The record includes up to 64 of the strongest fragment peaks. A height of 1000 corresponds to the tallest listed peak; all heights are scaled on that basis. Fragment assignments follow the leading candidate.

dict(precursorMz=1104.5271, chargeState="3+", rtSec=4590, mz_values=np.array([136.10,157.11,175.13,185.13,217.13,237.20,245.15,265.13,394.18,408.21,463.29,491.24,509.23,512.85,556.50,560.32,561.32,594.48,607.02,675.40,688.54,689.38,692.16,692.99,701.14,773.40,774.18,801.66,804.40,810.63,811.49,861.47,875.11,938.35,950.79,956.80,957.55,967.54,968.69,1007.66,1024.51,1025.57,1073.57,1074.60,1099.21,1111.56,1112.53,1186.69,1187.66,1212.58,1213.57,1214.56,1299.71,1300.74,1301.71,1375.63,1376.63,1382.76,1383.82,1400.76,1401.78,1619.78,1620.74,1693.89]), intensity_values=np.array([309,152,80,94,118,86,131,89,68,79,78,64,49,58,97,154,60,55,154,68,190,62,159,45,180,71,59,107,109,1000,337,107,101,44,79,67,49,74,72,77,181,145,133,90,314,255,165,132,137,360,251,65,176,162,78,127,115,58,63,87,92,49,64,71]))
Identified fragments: 136.10: imm. Y, 157.11: y1-H2O or a2, 175.13: y1, 185.13: b2, 463.29: b4, 512.85: y8^2, 556.50: y9^2, 560.32: y4, 561.32: y4 13C, 607.02: y10^2, 675.40: y5, 688.54: y11^2, 701.14: b12^2, 773.40: b13-H2O^2, 804.40: y6, 810.63: y13^2, 861.47: b7, 875.11: y14^2, 950.79: y23^3, 956.80: y15^2, 967.54: y7, 1024.51: y8, 1025.57: y8 13C, 1073.57: b9, 1074.60: b9 13C, 1111.56: y9, 1112.53: y9 13C, 1186.69: b10, 1212.58: y10, 1213.57: y10 13C, 1299.71: b11, 1300.74: b11 13C, 1375.63: y11, 1382.76: b12-H2O, 1383.82: b12-NH3, 1400.76: b12, 1401.78: b12 13C, 1619.78: y13, 1620.74: y26^2
Proposed peptide: AIYDIERPDLITYEPFYTSGYEDKQER
How sure: 99%
Elemental formula: C150H219N35O50; Mass error: -2.3 ppm; Bonds covered: 19 of 26; Protein: Actin-binding LIM protein 1 (Ablim1, Q8K4G5); Species: Mus musculus

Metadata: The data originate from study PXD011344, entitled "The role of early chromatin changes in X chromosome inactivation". The sample derives from Mus musculus. Sample details: strain: TX1072 female embryonic stem cell line or derived clone; material: embryonic stem cell nuclear extract; extract: anti-FLAG immunoprecipitation, on-bead digest. The proteins underwent trypsin digestion. The mass spectrometer used was Orbitrap Fusion, with HCD as the fragmentation method. Expect fragment mass errors of up to 0.5 m/z.